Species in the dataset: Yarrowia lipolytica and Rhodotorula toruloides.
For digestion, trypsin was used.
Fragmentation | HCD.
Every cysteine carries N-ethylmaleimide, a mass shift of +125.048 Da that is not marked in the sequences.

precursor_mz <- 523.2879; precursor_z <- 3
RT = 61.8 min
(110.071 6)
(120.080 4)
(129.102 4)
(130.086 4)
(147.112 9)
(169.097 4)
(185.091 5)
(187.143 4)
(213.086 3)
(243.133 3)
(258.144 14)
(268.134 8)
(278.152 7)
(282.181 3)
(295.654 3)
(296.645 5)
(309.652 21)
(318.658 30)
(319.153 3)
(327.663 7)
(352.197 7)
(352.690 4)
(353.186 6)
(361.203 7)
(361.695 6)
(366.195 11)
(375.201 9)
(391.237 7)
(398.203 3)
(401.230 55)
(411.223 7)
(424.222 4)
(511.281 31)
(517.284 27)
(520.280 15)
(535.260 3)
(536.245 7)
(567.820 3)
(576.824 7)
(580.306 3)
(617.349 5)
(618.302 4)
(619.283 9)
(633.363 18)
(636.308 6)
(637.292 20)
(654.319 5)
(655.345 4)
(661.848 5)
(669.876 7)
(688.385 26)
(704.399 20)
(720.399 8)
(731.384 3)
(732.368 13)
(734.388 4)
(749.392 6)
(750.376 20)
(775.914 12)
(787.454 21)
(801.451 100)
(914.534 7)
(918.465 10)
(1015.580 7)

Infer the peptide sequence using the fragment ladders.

A precursor at m/z 523.2879 with charge 3+ means a neutral mass of 1566.842 Da.

y-ion ladder, read starting at the C-terminus, from H2O plus a proton (19.018):
y1 147.112: +128.094 = K
y2 278.152: +131.040 = M
y3 391.237: +113.085 = L/I
y4 520.280: +129.043 = E
y5 633.363: +113.083 = L/I
y6 704.399: +71.036 = A
y7 801.451: +97.052 = P
y8 914.534: +113.083 = L/I
y9 1015.580: +101.046 = T
The gap from the last y ion to the whole peptide (MH+) is 552.27, which corresponds to a gap (residues unknown)

Result: [552.27 Da]TLPALELMK, incomplete where a mass is shown. Leu and Ile weigh the same, so both are written L.

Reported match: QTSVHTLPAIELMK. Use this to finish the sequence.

552.27: QTSVH, 552.266 by calculation
Peptide mass: 1566.844 Da (calculated).

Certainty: 0.99
Peak assignments: {"y1 +K": 147.112, "y2 +M": 278.152, "y3 +L": 391.237, "y4 +E": 520.280, "y5 +I": 633.363, "y6 +A": 704.399, "y7 +P": 801.451, "y7 2+": 401.230, "y8 +L": 914.534, "y9 +T": 1015.580, "y10 2+ +H": 576.824, "y12 2+ +SV": 669.876, "y13 2+ +T": 720.399, "b6": 654.319, "b6 2+": 327.663, "y1-H2O": 129.102, "y1-NH3": 130.086, "y10-H2O 2+": 567.820, "y11-H2O 2+": 617.349, "b2-NH3": 213.086, "b4-H2O": 398.203, "b5-H2O": 535.260, "b5-NH3": 536.245, "b5-H2O 2+": 268.134, "b6-H2O": 636.308, "b6-NH3": 637.292, "b6-H2O 2+": 318.658, "b6-NH3 2+": 319.153, "b7-H2O": 749.392, "b7-NH3": 750.376, "b7-H2O 2+": 375.201, "b8-NH3 2+": 424.222, "b9-NH3": 918.465, "b11-H2O 2+": 580.306, "prec-H2O 3+": 517.284, "int PA": 169.097, "int IE": 243.133, "int LPA": 282.181, "int HTL": 352.197, "int PAIE": 411.223, "int PAIELM": 655.345, "immonium H": 110.071}